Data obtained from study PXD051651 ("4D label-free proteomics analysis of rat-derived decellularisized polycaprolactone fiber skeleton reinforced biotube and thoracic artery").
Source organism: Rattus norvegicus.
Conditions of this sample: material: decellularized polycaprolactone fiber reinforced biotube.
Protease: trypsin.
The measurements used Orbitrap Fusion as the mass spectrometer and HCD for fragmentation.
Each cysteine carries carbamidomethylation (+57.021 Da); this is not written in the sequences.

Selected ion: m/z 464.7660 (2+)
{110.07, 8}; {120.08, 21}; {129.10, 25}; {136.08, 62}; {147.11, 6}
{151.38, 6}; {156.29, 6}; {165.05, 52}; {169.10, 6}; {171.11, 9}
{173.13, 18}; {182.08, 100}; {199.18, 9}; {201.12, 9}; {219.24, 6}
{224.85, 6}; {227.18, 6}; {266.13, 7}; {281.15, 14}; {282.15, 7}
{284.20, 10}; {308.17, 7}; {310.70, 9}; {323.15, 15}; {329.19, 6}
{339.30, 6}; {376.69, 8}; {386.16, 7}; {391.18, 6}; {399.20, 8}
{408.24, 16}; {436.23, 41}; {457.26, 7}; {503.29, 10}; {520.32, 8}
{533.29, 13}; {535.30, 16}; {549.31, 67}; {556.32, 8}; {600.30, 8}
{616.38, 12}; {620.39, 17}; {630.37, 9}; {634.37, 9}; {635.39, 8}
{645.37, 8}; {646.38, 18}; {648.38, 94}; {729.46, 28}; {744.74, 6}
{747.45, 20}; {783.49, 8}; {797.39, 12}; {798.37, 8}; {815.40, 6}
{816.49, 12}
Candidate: GAHGIIVVY
How sure: near certain, 99%
Molecular formula: C44H69N11O11
Precursor mass error: -0.4 ppm
Share of listed intensity explained: 53%
Backbone bonds with an ion: 6 of 8
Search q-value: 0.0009
Stretches of unproven order: G1-H3
Labelled peaks: 182.08: y1 | 281.15: y2 | 266.13: b3 | 323.15: b4 | 436.23: b5 | 549.31: b6 | 648.38: b7 | 747.45: b8 | 630.37: b7-H2O | 408.24: a5 | 620.39: a7 | 199.18: int II-CO | 227.18: int II | 284.20: int GII | 110.07: imm H | 136.08: imm Y